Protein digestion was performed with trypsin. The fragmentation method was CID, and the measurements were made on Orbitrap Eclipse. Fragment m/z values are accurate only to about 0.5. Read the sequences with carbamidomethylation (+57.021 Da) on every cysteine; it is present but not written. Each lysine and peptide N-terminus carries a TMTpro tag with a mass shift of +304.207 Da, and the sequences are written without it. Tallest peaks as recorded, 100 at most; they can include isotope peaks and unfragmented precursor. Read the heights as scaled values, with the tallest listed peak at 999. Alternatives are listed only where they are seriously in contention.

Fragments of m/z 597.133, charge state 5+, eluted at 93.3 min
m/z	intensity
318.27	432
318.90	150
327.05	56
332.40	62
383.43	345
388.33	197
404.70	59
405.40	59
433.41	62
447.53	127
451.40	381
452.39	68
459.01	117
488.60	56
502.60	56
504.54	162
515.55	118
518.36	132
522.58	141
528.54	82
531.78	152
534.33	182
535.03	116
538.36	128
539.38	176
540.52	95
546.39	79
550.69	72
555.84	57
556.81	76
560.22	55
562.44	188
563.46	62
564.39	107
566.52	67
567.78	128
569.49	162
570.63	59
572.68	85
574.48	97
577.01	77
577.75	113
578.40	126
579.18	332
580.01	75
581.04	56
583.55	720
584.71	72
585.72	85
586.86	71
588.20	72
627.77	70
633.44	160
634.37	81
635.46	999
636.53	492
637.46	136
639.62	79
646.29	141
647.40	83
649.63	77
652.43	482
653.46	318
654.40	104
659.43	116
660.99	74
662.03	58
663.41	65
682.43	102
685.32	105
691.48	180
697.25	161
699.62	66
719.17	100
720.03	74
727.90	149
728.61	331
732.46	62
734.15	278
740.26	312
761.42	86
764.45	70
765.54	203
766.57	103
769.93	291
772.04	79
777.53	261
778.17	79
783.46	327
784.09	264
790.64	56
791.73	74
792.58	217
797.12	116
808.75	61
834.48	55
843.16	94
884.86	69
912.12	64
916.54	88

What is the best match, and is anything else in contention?
AYLLQNFNEEGTTEKPSK
Est. probability: 0.99

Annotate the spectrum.
451.40 is y1; 538.36 is y2; 635.46 is y3; 318.27 is y3 2+; 728.61 is y8 2+; 539.38 is b2; 652.43 is b3; 765.54 is b4; 792.58 is b11 2+; 843.16 is b12 2+; 783.46 is b11-H2O 2+; 452.39 is y1 isotope; 636.53 is y3 isotope; 766.57 is b4 isotope

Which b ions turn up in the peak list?
b2, b3, b4, b11 and b12.

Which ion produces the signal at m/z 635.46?
You are looking at y3 at m/z 635.46, which corresponds to the last 3 residues (PSK), charge 1+.

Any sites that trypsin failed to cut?
None.